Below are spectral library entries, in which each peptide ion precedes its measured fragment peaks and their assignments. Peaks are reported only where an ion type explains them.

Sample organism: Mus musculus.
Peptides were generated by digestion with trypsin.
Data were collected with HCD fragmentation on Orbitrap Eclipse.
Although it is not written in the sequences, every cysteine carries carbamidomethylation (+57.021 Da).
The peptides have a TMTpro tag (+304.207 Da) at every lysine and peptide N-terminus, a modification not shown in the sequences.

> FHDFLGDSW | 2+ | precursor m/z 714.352
110.071	31	immonium H
120.081	22	immonium F
159.092	20	immonium W
205.097	33	y1
235.108	8	int DF-CO
253.093	13	int HD
263.103	10	int DF
286.140	8	int LGD
292.130	25	y2
305.215	14	whole tag
400.162	10	int HDF
424.288	18	a1
426.222	100	b4²⁺
452.283	80	b1
482.764	15	b5²⁺
511.276	8	b6²⁺
561.347	12	a2
568.789	28	b7²⁺
589.342	31	b2
704.369	94	b3
823.443	14	a4
851.438	34	b4
964.520	9	b5
1021.543	7	b6
1136.571	9	b7
Confidence: 99%